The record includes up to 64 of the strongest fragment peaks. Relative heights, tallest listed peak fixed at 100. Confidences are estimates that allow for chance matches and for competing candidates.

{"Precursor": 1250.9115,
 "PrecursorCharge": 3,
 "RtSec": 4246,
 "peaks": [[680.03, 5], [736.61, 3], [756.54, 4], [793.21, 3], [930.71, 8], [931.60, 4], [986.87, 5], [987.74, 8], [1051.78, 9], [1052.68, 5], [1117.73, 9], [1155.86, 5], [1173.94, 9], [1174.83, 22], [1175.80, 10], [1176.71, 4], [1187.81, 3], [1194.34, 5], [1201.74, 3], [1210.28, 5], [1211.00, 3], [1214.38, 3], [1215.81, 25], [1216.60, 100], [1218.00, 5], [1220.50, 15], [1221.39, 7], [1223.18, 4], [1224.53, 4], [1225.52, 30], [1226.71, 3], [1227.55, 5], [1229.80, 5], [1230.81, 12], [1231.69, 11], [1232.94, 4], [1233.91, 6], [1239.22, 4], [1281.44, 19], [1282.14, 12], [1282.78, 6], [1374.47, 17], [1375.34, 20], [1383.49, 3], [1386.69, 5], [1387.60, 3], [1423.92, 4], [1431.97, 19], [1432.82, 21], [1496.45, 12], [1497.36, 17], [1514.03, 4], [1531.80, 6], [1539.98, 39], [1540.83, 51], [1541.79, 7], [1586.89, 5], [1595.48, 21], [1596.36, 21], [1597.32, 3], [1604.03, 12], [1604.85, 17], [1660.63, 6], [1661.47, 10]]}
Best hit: ATDGSLQSEDWTLNMEIC[Carbamidomethyl]DIINETEEGPKDAIR
Match probability: 99%
PTMs: carbamidomethylation on C18; Chemical formula: C156H248N42O61S2; Calculated mass: 3749.7037 Da; Precursor error: +2.4 ppm; Share of listed intensity explained: 23%; Cleavages seen: 13 of 32
Labelled peaks:
* 680.03 = y12^2+
* 736.61 = y13^2+
* 756.54 = y7
* 930.71 = y16^2+
* 1051.78 = y18^2+
* 1173.94 = y20^2+
* 1230.81 = y21^2+
* 1281.44 = y22^2+
* 1374.47 = y23^2+
* 1386.69 = b13-H2O
* 1431.97 = y24^2+
* 1496.45 = y25^2+
* 1539.98 = y26^2+
* 1604.03 = y27^2+

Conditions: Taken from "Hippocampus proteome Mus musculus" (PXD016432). The biological material was derived from Mus musculus. enzyme=trypsin. Mass spectrometer Orbitrap Fusion ETD, fragmentation CID. MS2 resolution: low (0.5 m/z tolerance).